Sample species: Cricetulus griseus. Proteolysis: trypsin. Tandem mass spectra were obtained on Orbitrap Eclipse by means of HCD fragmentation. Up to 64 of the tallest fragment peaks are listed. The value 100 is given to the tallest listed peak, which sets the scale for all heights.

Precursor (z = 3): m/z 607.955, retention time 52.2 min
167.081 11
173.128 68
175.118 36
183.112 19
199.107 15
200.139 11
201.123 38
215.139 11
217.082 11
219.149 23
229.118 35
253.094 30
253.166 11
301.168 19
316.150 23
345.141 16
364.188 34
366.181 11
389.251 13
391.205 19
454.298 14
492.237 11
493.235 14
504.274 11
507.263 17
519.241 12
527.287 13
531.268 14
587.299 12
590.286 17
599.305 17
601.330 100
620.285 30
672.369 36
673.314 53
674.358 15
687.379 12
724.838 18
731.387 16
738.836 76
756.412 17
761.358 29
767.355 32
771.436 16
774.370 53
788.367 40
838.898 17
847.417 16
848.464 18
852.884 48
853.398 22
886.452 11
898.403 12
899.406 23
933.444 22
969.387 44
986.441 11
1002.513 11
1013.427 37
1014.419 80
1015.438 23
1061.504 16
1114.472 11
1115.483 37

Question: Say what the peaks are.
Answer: y(1)+ = 175.118 | y(3)+ = 389.251 | y(4)+ = 504.274 | y(5)+ = 601.330 | y(5)++ = 301.168 | y(6)+ = 761.358 | b(4)+ = 527.287 | b(5)+ = 674.358 | b(6)+ = 731.387 | b(8)+ = 933.444 | b(9)+ = 1061.504 | y(8)-H2O+ = 986.441 | b(2)-NH3+ = 253.166

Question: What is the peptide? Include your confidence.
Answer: LRQEFGSDQC[Carbamidomethyl]PDLTR (0.99)

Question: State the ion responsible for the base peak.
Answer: Ion y(5)+ is the peak at m/z 601.330: the last 5 residues (PDLTR), charge 1+.

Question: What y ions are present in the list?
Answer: y1, y3, y4, y5 and y6.

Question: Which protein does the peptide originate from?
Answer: Cdc42 GTPase-activating protein (Arhgap31, G3I1K2), residues 67 to 81; it is shared, with other genes numbering 1.